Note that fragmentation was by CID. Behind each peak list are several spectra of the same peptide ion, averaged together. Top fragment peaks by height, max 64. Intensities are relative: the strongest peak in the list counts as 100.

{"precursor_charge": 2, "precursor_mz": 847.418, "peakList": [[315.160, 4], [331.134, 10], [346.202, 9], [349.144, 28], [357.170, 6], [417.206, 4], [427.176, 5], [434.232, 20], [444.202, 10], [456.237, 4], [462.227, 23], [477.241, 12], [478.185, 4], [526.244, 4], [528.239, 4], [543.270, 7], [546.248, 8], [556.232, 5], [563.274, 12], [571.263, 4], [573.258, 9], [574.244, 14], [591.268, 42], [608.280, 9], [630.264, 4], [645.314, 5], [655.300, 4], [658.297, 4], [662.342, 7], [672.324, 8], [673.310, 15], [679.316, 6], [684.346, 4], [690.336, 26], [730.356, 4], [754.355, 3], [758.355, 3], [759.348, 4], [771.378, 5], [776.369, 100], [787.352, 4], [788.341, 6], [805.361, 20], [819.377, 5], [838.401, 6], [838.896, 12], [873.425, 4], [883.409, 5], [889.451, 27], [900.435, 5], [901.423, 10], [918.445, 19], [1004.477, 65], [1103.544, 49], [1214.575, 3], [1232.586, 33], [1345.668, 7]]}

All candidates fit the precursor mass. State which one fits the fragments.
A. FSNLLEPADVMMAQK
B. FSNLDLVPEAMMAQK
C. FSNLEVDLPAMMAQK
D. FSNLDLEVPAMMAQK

C, namely FSNLEVDLPAMMAQK. Matched fragment ions of the b and y series: 8 for A, 11 for B, 17 for C and 14 for D.

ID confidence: 0.99
Peaks accounted for:
- 346.202: y3
- 477.241: y4
- 608.280: y5
- 679.316: y6
- 776.369: y7
- 889.451: y8
- 1004.477: y9
- 1103.544: y10
- 1232.586: y11
- 1345.668: y12
- 730.356: y13++
- 349.144: b3
- 462.227: b4
- 591.268: b5
- 690.336: b6
- 805.361: b7
- 918.445: b8
- 759.348: y7-NH3
- 543.270: y10-H2O++
- 1214.575: y11-H2O
- 331.134: b3-H2O
- 573.258: b5-H2O
- 574.244: b5-NH3
- 672.324: b6-H2O
- 673.310: b6-NH3
- 787.352: b7-H2O
- 788.341: b7-NH3
- 900.435: b8-H2O
- 901.423: b8-NH3
- 434.232: a4
- 563.274: a5
- 662.342: a6
- 838.401: parent-H2O++
- 838.896: parent-NH3++
- 315.160: int(SNL)
- 357.170: int(NLE)
- 444.202: int(SNLE)
- 456.237: int(NLEV)
- 630.264: int(PAMMAQ)